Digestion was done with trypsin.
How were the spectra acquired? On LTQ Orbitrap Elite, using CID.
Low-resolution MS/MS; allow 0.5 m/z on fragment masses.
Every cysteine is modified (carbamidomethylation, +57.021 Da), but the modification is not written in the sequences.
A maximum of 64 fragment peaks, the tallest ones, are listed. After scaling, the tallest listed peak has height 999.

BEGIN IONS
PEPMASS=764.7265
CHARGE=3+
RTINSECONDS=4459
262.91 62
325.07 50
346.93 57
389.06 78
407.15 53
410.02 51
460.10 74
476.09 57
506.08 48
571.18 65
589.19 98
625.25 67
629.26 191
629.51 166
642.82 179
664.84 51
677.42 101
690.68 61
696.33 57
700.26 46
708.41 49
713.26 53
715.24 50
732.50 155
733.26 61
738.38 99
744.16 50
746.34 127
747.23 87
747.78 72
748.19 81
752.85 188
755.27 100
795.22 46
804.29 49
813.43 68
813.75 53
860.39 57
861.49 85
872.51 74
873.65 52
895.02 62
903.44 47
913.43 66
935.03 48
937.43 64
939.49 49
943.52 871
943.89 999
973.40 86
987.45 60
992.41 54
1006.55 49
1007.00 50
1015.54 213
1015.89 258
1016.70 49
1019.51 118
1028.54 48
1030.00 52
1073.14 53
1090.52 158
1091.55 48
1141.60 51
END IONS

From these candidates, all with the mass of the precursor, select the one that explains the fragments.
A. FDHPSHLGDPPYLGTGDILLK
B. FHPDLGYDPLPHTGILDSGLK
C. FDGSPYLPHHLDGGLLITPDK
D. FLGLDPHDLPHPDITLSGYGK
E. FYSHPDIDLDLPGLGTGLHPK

Answer: C (FDGSPYLPHHLDGGLLITPDK). b and y ions with a match: 7 for A, 5 for B, 19 for C, 6 for D and 3 for E.

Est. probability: 99%
Labelled peaks:
b4: 407.15
y4: 460.10
y17 3+: 629.51
y19 3+: 677.42
y13 2+: 708.41
b14-H2O 2+: 738.38
y15 2+: 813.43
y16 2+: 895.02
y9: 913.43
y17 2+: 943.89
y19 2+: 1015.54
y10: 1028.54
y20 2+: 1073.14
y11: 1141.60